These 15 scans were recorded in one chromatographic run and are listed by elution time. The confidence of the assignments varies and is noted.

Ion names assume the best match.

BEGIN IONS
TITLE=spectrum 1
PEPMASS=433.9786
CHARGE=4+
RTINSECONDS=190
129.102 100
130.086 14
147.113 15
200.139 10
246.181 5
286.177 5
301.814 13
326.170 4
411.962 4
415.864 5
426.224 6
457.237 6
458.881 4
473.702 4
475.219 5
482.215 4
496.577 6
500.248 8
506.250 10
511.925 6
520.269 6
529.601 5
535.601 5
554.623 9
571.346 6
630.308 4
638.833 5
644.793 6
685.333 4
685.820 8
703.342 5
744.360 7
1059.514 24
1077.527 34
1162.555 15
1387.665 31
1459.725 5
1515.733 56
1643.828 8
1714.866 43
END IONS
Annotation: 129.10 (y(1)-H2O) | 1077.53 (y(9)) | 1059.51 (y(9)-H2O) | 1162.56 (b(10)) | 147.11 (y(1)) | 130.09 (y(1)-NH3) | 200.14 (b(2)) | 554.62 (y(14)+++) | 744.36 (b(13)++) | 457.24 (b(4)) | 571.35 (y(5)) | 511.93 (y(13)+++) | 426.22 (y(11)+++) | 496.58 (b(13)+++) | 638.83 (y(11)++) | 529.60 (b(14)+++) | 286.18 (y(5)++) | 246.18 (y(2)) | 458.88 (b(12)+++) | 630.31 (b(11)++) | 326.17 (PDL internal)
Sequence: AKQEAKPNEKPDLVK, carrying a calcium ion in place of two protons (+37.947 Da) at an undetermined site (confidence 90%)

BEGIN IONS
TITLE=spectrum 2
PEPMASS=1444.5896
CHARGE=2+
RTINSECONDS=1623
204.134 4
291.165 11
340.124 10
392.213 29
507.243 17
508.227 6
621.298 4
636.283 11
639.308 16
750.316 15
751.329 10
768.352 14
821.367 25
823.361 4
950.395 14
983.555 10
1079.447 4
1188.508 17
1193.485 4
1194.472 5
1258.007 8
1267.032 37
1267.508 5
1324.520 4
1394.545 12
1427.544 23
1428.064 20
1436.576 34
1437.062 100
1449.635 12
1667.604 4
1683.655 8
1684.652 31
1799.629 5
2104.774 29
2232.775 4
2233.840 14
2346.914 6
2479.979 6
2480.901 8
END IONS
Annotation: 392.21 (y(4)) | 821.37 (y(8)) | 1188.51 (b(12)-NH3) | 507.24 (y(5)) | 639.31 (b(7)-NH3) | 750.32 (y(7)) | 768.35 (b(8)-NH3) | 950.40 (y(9)) | 1394.55 (y(13)) | 291.17 (y(3)) | 636.28 (y(6)) | 340.12 (b(4)-H2O) | 1683.66 (y(15)) | 2479.98 (b(23)-NH3) | 1193.49 (y(11)) | 204.13 (y(2)) | 1079.45 (y(10))
Sequence: QGGN(+0.98)GKIEGTFDC(+57.02)ESNNEEANEDTSGK (confidence 55%); else other (confidence 45%)

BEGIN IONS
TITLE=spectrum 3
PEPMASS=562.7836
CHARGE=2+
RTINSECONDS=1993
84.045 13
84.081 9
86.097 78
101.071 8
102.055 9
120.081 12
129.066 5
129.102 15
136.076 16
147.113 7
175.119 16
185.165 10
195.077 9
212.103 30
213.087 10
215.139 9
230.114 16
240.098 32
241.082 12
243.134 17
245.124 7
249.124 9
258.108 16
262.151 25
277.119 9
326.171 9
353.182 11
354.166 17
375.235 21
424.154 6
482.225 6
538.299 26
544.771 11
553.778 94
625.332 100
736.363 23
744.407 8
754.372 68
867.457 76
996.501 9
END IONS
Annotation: 625.33 (y(5)) | 553.78 (precursor-H2O++) | 86.10 (imm(L/I)) | 867.46 (y(7)) | 754.37 (y(6)) | 240.10 (b(2)-H2O) | 538.30 (y(4)) | 262.15 (y(2)) | 736.36 (y(6)-H2O) | 375.24 (y(3)) | 243.13 (Q(+0.98)L internal) | 354.17 (b(3)-NH3) | 175.12 (y(1)) | 136.08 (imm(Y)) | 258.11 (b(2)) | 230.11 (a(2)) | 84.05 (imm(E-H2O)) | 241.08 (b(2)-NH3) | 353.18 (b(3)-H2O) | 996.50 (y(8)) | 102.06 (imm(E)) | 215.14 (Q(+0.98)L-CO internal) | 101.07 (a(1)) | 245.12 (y(2)-NH3) | 482.23 (b(4)-H2O)
Sequence: QQ(+0.98)LESYISR (confidence 95%)

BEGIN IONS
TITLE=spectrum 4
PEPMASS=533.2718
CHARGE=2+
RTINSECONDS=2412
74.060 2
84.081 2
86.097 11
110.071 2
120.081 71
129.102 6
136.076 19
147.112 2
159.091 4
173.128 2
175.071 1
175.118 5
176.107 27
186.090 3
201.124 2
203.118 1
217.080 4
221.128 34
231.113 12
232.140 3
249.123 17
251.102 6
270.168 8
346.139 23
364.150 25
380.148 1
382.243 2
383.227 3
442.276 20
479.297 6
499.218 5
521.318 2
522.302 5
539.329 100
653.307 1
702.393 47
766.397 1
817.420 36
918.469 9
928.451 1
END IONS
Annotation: 539.33 (y(5)) | 120.08 (imm(F)) | 702.39 (y(6)) | 817.42 (y(7)) | 221.13 (a(2)) | 364.15 (b(3)) | 346.14 (b(3)-H2O) | 442.28 (y(4)) | 136.08 (imm(Y)) | 249.12 (b(2)) | 231.11 (b(2)-H2O) | 86.10 (imm(L/I)) | 918.47 (y(8)) | 270.17 (y(5)++) | 522.30 (y(5)-NH3) | 175.12 (y(1)) | 217.08 (TD internal) | 232.14 (y(2)) | 74.06 (imm(T)) | 380.15 (TDY internal)
Sequence: FTDYPPLGR (confidence 99%)

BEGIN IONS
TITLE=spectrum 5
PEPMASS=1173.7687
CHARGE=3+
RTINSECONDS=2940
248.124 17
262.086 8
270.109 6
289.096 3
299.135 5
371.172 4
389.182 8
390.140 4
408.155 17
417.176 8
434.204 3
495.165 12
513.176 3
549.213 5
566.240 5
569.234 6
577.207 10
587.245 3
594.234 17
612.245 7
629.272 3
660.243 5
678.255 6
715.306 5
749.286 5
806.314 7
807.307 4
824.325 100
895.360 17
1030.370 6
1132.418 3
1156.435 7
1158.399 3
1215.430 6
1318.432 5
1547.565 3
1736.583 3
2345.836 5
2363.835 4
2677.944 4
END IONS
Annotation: 824.33 (y(7)) | 248.12 (y(2)) | 408.16 (y(3)) | 895.36 (y(8)) | 594.23 (y(5)-H2O) | 577.21 (PDGFC(+57.02) internal) | 417.18 (PDGF internal) | 262.09 (C(+57.02)T internal) | 612.25 (y(5)) | 806.31 (y(7)-H2O) | 1156.44 (y(10)) | 1030.37 (b(10)-H2O) | 678.26 (PDGFC(+57.02)T internal) | 270.11 (PDG internal) | 2345.84 (b(21)-H2O) | 2363.84 (b(21)) | 2677.94 (b(24)-H2O) | 390.14 (y(3)-H2O) | 1547.57 (b(28)-H2O++) | 289.10 (b(2)) | 629.27 (b(6)) | 513.18 (b(5)-NH3)
Sequence: QC(+57.02)GPSVC(+57.02)SGDTPHC(+57.02)C(+57.02)NESC(+57.02)GIC(+57.02)TAPDGFC(+57.02)TQ (confidence 90%)

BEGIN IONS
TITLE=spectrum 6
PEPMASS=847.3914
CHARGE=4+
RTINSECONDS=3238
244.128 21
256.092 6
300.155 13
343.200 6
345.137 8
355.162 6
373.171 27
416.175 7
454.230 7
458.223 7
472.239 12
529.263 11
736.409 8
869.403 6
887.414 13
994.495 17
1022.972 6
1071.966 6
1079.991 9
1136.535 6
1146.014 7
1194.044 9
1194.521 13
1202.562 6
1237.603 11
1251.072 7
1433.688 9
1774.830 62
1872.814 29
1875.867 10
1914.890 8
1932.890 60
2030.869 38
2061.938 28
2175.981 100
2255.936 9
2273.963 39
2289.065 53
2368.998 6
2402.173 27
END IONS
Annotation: 2175.98 (y(20)-H3PO4) | 1774.83 (y(16)-H3PO4) | 1932.89 (y(18)-H3PO4) | 2289.07 (y(21)-H3PO4) | 2273.96 (y(20)) | 2030.87 (y(18)) | 1872.81 (y(16)) | 2061.94 (y(19)-H3PO4) | 373.17 (b(4)) | 2402.17 (y(22)-H3PO4) | 244.13 (b(3)) | 994.50 (y(9)) | 300.16 (AEV internal) | 887.41 (b(10)) | 472.24 (b(5)) | 1875.87 (y(17)-H3PO4) | 2255.94 (y(20)-H2O) | 345.14 (ADSA internal) | 736.41 (y(7)) | 454.23 (b(5)-H2O) | 355.16 (b(4)-H2O) | 869.40 (b(10)-H2O) | 343.20 (SAAL internal)
Sequence: TAAEVADSAALLNEGTPEDRVS(+79.97)DEEAGKTGFR (confidence 75%); else TAAEVADSAALLNEGT(+79.97)PEDRVSDEEAGKTGFR (confidence 5%); else other (confidence 20%)
Positional isomers that this scan does not fully resolve.

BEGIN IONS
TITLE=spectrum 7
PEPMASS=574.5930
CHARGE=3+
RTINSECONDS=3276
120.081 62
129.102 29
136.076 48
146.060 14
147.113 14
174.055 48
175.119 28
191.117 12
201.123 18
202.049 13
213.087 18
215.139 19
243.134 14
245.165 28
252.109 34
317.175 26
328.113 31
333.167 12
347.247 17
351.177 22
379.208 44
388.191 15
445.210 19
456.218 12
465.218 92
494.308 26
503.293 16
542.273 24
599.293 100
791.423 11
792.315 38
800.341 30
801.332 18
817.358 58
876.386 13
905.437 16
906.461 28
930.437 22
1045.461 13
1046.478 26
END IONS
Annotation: 599.29 (y(5)) | 465.22 (b(4)) | 120.08 (imm(F)) | 817.36 (y(6)) | 136.08 (imm(Y)) | 379.21 (y(3)) | 792.32 (b(7)) | 252.11 (b(2)) | 328.11 (PDD internal) | 800.34 (y(6)-NH3) | 175.12 (y(1)) | 542.27 (y(4)) | 351.18 (b(3)) | 930.44 (y(7)) | 213.09 (PD internal) | 1045.46 (y(8)) | 333.17 (b(3)-H2O)
Sequence: HNVNPDDLW(+31.99)GYGFR (confidence 90%)

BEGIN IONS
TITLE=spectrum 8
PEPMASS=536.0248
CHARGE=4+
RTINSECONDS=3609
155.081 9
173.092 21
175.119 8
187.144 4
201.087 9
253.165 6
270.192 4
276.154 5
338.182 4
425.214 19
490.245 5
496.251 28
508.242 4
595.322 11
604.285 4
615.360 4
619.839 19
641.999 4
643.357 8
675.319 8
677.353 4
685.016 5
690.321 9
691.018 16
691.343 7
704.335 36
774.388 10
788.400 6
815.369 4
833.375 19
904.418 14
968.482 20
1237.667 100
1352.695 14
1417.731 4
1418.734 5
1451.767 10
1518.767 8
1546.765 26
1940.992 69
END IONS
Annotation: 1237.67 (y(10)) | 1940.99 (y(16)) | 496.25 (y(4)) | 1546.77 (b(13)) | 173.09 (a(2)) | 968.48 (y(8)) | 425.21 (y(3)) | 904.42 (b(8)) | 1352.70 (y(11)) | 595.32 (y(5)) | 1451.77 (y(12)) | 690.32 (b(6)) | 201.09 (b(2)) | 175.12 (y(1)) | 1518.77 (a(13)) | 1418.73 (b(12) iso1) | 338.18 (y(2)) | 1417.73 (b(12)) | 270.19 (LR internal)
Sequence: AEGRFEVDLRPFEVASYR (confidence 99%)

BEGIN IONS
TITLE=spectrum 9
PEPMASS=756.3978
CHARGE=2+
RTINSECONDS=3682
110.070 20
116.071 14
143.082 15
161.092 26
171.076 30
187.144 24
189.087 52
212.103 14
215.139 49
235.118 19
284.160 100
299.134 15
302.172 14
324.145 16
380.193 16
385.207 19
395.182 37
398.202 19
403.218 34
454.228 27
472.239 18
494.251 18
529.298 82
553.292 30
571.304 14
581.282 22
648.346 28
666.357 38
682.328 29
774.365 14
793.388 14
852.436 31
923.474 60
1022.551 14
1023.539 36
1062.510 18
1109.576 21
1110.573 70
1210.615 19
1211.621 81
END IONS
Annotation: 284.16 (b(3)-H2O) | 529.30 (y(5)) | 923.47 (y(8)) | 189.09 (b(2)) | 215.14 (TI internal) | 666.36 (y(6)) | 395.18 (AWH internal) | 403.22 (b(4)) | 852.44 (y(7)) | 171.08 (b(2)-H2O) | 648.35 (y(6)-H2O) | 161.09 (a(2)) | 187.14 (TI-CO internal) | 1109.58 (y(10)) | 110.07 (imm(H)) | 398.20 (PNSV internal) | 385.21 (b(4)-H2O) | 235.12 (HP internal) | 1210.62 (y(11)) | 472.24 (b(5)-H2O) | 494.25 (VAWH internal) | 324.15 (WH internal) | 299.13 (PNS internal) | 302.17 (b(3)) | 1022.55 (y(9)) | 571.30 (b(6)-H2O) | 212.10 (PN internal)
Sequence: STITSVAWHPNSVL (confidence 99%)

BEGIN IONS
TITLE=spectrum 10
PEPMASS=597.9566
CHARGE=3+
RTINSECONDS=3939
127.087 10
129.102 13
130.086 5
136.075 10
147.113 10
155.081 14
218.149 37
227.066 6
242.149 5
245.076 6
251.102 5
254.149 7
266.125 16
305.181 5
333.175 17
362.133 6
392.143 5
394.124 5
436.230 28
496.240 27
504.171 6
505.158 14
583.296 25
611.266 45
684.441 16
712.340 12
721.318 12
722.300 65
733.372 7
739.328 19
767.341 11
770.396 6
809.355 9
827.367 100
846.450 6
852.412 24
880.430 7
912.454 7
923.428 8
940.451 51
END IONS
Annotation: 827.37 (b(7)) | 722.30 (y(6)-NH3) | 940.45 (b(8)) | 611.27 (y(5)) | 218.15 (y(2)) | 436.23 (b(4)) | 496.24 (y(4)) | 583.30 (b(5)) | 852.41 (y(7)) | 739.33 (y(6)) | 333.18 (y(3)) | 266.13 (b(2)) | 129.10 (y(1)-H2O) | 721.32 (y(6)-H2O) | 712.34 (b(6)) | 136.08 (imm(Y)) | 147.11 (y(1)) | 809.36 (b(7)-H2O) | 923.43 (b(8)-NH3) | 912.45 (a(8)) | 245.08 (ED internal) | 227.07 (ED-H2O internal) | 242.15 (LQ internal) | 394.12 (N(+0.98)YD internal) | 392.14 (FED internal) | 130.09 (y(1)-NH3)
Sequence: HQGLFEDLLQN(+0.98)YDAK (confidence 99%)

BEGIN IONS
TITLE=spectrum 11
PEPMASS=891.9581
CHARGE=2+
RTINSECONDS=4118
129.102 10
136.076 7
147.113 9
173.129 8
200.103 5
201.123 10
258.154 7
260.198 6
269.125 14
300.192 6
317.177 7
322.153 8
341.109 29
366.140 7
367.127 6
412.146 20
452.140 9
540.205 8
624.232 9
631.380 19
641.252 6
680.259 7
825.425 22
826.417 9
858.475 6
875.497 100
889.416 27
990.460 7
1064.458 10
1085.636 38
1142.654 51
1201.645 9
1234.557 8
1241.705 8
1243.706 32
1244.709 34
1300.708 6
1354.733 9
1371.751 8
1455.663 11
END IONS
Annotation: 875.50 (y(8)) | 1142.65 (y(11)) | 1085.64 (y(10)) | 1244.71 (y(12) iso1) | 1243.71 (y(12)) | 341.11 (b(4)) | 412.15 (b(5)) | 631.38 (y(6)) | 201.12 (SL internal) | 129.10 (y(1)-H2O) | 147.11 (y(1)) | 1354.73 (y(13)-NH3) | 624.23 (b(7)-NH3) | 173.13 (SL-CO internal) | 540.21 (b(6)) | 1371.75 (y(13)) | 680.26 (b(8)-H2O) | 641.25 (b(7)) | 260.20 (y(2)) | 858.48 (y(8)-NH3) | 200.10 (AQ internal)
Sequence: AD(-18.01)GDAQTGPLPFGNSLLK (confidence 45%); else ADGD(-18.01)AQTGPLPFGNSLLK (confidence 45%)
Positional isomers that this scan does not fully resolve.

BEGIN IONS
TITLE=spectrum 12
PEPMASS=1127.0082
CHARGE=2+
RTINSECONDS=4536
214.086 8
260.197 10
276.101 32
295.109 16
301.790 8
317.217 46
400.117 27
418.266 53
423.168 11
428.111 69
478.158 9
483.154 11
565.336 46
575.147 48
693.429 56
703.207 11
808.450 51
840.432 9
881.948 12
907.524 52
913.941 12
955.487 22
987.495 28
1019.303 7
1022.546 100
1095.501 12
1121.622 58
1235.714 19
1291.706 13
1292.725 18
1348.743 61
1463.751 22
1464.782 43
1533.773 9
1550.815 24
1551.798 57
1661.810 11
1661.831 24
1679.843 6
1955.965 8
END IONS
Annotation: 1022.55 (y(9)) | 428.11 (b(3)) | 1348.74 (y(13)) | 1121.62 (y(10)) | 693.43 (y(6)) | 418.27 (y(4)) | 907.52 (y(8)) | 808.45 (y(7)) | 575.15 (b(4)) | 317.22 (y(3)) | 565.34 (y(5)) | 276.10 (M(+15.99)Q internal) | 400.12 (a(3)) | 1550.82 (y(15)) | 1661.83 (y(16)-NH3) | 1463.75 (y(14)) | 295.11 (FM(+15.99) internal) | 1291.71 (y(12)) | 703.21 (b(5)) | 423.17 (FM(+15.99)Q internal) | 260.20 (y(2)) | 478.16 (M(+15.99)QSD internal) | 1533.77 (y(15)-NH3) | 1955.97 (y(18)-NH3) | 1019.30 (b(9))
Sequence: C(+47.98)EFM(+15.99)QSDGGLVDVDKFTGLK (confidence 85%); else other (confidence 15%)

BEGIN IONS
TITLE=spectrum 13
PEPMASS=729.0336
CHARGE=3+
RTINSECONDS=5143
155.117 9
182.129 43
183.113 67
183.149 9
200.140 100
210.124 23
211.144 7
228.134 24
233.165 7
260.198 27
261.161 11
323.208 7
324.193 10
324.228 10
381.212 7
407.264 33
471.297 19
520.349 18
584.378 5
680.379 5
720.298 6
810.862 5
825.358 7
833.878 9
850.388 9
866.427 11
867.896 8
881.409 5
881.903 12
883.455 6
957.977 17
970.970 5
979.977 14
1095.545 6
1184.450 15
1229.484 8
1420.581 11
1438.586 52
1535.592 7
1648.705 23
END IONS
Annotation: 200.14 (a(2)) | 1438.59 (b(14)-NH3) | 407.26 (y(3)) | 260.20 (y(2)) | 228.13 (b(2)) | 1648.71 (b(16)-NH3) | 210.12 (b(2)-H2O) | 471.30 (PIIF internal) | 520.35 (y(4)) | 261.16 (IF internal) | 324.23 (PII internal) | 324.19 (b(3)-NH3) | 850.39 (y(15)-NH3++) | 183.15 (PI-CO internal) | 323.21 (b(3)-H2O) | 211.14 (PI internal) | 381.21 (b(4)-NH3) | 233.17 (IF-CO internal) | 1095.55 (y(9)) | 680.38 (b(7)-H2O) | 584.38 (PIIFL internal) | 970.97 (y(18)-NH3++)
Sequence: QVLGATQFSGTPDDPIIFLK plus a calcium ion in place of two protons (+37.947 Da), site not determined (confidence 40%); else other (confidence 60%)

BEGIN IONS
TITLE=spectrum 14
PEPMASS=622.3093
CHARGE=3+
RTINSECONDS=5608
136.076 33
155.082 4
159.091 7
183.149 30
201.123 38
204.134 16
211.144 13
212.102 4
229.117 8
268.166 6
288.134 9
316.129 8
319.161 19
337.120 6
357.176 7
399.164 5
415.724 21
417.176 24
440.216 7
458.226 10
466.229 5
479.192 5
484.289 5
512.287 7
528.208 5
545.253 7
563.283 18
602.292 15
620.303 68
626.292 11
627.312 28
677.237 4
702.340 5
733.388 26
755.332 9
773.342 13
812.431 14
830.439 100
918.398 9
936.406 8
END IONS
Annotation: 830.44 (y(8)) | 620.30 (y(6)) | 201.12 (a(2)) | 136.08 (imm(Y)) | 183.15 (PL-CO internal) | 627.31 (PLGPFN(+0.98) internal) | 733.39 (y(7)) | 417.18 (TWE internal) | 415.72 (y(8)++) | 319.16 (y(3)) | 563.28 (y(5)) | 204.13 (y(2)) | 773.34 (b(6)) | 211.14 (PL internal) | 626.29 (b(5)-H2O) | 458.23 (b(4)) | 755.33 (b(6)-H2O) | 288.13 (TW internal) | 918.40 (b(7)-H2O) | 229.12 (b(2)) | 316.13 (WE internal) | 936.41 (b(7)) | 357.18 (b(3)) | 440.22 (b(4)-H2O) | 512.29 (PLGPF internal) | 159.09 (imm(W)) | 268.17 (PLG internal) | 479.19 (WEY internal) | 466.23 (y(4)) | 399.16 (TWE-H2O internal) | 155.08 (GP internal)
Sequence: DIQTWEYVPLGPFN(+0.98)GK (confidence 99%)

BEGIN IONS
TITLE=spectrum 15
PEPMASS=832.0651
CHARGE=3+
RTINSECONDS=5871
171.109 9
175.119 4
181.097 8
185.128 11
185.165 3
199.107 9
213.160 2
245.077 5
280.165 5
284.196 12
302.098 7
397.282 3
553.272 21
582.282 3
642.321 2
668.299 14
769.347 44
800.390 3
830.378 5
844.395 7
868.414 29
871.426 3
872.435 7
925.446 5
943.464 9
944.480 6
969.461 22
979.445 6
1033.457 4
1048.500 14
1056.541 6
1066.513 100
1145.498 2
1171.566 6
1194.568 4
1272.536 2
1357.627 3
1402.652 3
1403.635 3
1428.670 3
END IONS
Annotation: 1066.51 (y(10)) | 769.35 (y(7)) | 868.41 (y(8)) | 969.46 (y(9)) | 553.27 (y(5)) | 668.30 (y(6)) | 1048.50 (y(10)-H2O) | 284.20 (b(3)) | 199.11 (PT internal) | 943.46 (b(8)) | 181.10 (PT-H2O internal) | 844.40 (b(7)) | 302.10 (DEG internal) | 1056.54 (b(9)) | 1171.57 (b(10)) | 925.45 (b(8)-H2O) | 245.08 (DE internal) | 175.12 (y(1)) | 1194.57 (y(12)) | 185.17 (VL-CO internal) | 1428.67 (b(13)) | 1357.63 (b(12)) | 213.16 (VL internal) | 642.32 (b(6))
Sequence: IGLGDWW(+15.99)VLDEGAPTVTDSSGFR (confidence 70%); else other (confidence 30%)

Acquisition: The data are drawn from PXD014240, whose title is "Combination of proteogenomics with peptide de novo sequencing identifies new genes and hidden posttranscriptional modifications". Origin (species): Sordaria macrospora. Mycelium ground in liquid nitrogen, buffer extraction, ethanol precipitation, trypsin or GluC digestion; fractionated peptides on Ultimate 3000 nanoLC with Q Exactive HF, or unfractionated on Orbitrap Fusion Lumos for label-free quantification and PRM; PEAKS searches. Conditions of this sample: strain: R19027 (wild type); genotype: wild type; genome: PRJNA391581; material: mycelium; time: 7 days; medium: BMM liquid medium; method: trypsin digestion, pH 8. The protease here was trypsin.